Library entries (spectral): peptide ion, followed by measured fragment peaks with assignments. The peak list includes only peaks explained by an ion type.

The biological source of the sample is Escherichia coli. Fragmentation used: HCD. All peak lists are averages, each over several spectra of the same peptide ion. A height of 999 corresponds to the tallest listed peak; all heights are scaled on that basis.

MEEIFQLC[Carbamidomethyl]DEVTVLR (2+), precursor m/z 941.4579
175.119 (541) y1, 233.096 (230) a2
261.091 (654) b2, 262.089 (84) b2 M+1
288.203 (176) y2, 372.180 (114) int(EEI)
387.271 (78) y3, 390.133 (999) b3
475.226 (180) a4, 488.319 (193) y4
503.218 (191) b4, 587.387 (100) y5
716.430 (184) y6, 831.456 (171) y7
991.489 (679) y8, 1104.572 (660) y9
1215.594 (230) y10-NH3, 1232.633 (423) y10
1379.700 (704) y11
Assignment confidence: confident, 99%

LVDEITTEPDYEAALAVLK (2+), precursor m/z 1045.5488
147.113 (52) y1, 185.092 (55) int(PD-CO)
185.165 (190) a2, 187.108 (65) int(VD-CO)
187.144 (23) int(IT-CO), 197.129 (63) int(IT-H2O)
213.087 (44) int(PD), 213.160 (171) b2
215.103 (77) int(VD), 215.139 (101) int(IT)
217.082 (58) int(DE-CO), 243.134 (63) int(EI)
245.077 (321) int(DE), 260.197 (71) y2
326.171 (65) int(EIT-H2O), 328.187 (240) b3
340.150 (26) int(DEI-H2O), 344.144 (118) int(VDE)
344.183 (47) int(EIT), 358.161 (290) int(DEI)
359.266 (50) y3, 376.150 (32) int(PDY)
429.233 (164) a4, 430.303 (118) y4
439.216 (47) b4-H2O, 457.229 (491) b4
459.207 (82) int(DEIT), 542.321 (95) a5
543.388 (89) y5, 552.303 (24) b5-H2O
570.315 (96) b5, 576.229 (75) int(PDYEA)
595.327 (33) y11(2+), 614.424 (70) y6
647.266 (124) int(PDYEAA), 685.461 (82) y7
754.400 (45) b7-H2O, 814.506 (35) y8
883.439 (49) b8-H2O, 930.460 (157) y17-H2O(2+)
977.567 (84) y9, 1189.647 (999) y11
1300.673 (46) y12-H2O, 1318.690 (215) y12
1419.737 (252) y13, 1520.787 (446) y14
1633.869 (75) y15, 1877.943 (36) y17
Assignment confidence: confident, 99%